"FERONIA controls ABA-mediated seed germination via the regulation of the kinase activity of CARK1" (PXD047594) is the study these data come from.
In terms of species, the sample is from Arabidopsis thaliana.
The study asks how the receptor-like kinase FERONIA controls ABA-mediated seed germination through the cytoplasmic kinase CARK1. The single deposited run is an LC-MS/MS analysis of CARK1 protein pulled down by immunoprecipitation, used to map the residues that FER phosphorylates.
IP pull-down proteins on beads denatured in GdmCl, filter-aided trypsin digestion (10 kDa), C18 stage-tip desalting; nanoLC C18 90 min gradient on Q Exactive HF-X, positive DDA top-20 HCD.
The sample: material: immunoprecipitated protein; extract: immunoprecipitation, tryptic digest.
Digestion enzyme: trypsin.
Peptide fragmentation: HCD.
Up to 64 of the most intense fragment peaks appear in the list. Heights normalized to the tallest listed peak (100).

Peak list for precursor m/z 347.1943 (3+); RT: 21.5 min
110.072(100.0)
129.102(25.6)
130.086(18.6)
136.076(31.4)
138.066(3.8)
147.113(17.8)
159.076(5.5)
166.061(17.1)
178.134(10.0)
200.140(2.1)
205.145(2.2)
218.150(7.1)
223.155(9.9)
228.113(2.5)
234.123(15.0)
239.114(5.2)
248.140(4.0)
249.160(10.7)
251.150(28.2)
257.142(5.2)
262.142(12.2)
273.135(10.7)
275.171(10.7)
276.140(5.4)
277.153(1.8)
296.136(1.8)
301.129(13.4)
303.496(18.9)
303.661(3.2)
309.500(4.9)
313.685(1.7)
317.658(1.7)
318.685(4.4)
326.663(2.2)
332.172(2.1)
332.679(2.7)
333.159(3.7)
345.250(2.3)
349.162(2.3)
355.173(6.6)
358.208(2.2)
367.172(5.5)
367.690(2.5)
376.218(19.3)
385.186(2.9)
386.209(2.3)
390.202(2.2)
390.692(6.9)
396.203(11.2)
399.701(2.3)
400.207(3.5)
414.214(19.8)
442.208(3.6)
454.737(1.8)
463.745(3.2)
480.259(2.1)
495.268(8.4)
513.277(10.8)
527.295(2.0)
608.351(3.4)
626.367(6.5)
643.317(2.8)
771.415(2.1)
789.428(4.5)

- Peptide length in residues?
  Peptide length = 9 residues.

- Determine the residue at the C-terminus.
  Lysine, symbol K.

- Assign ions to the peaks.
    110.07 immonium H
  129.10 y1-H2O
  130.09 y1-NH3
  136.08 immonium Y
  147.11 y1
  159.08 int(TG)
  200.14 y2-H2O
  218.15 y2
  223.16 a2
  239.11 int(HT)
  248.14 y5-H2O^2
  249.16 int(YL-CO)
  251.15 b2
  257.14 y5^2
  273.14 int(HY-CO)
  275.17 y3
  277.15 int(YL)
  296.14 int(HTG)
  301.13 int(HY)
  309.50 y8^3
  313.69 y6^2
  332.68 b5^2
  358.21 y4-H2O
  367.17 int(HTGA)
  376.22 y4
  386.21 y7-H2O^2
  396.20 b3-H2O
  414.21 b3
  454.74 y8-H2O^2
  463.75 y8^2
  495.27 y5-H2O
  513.28 y5
  527.30 b4
  608.35 y6-H2O
  626.37 y6
  771.42 y7-H2O
  789.43 y7

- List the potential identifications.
  LHYLHTGAK
Assignment confidence: high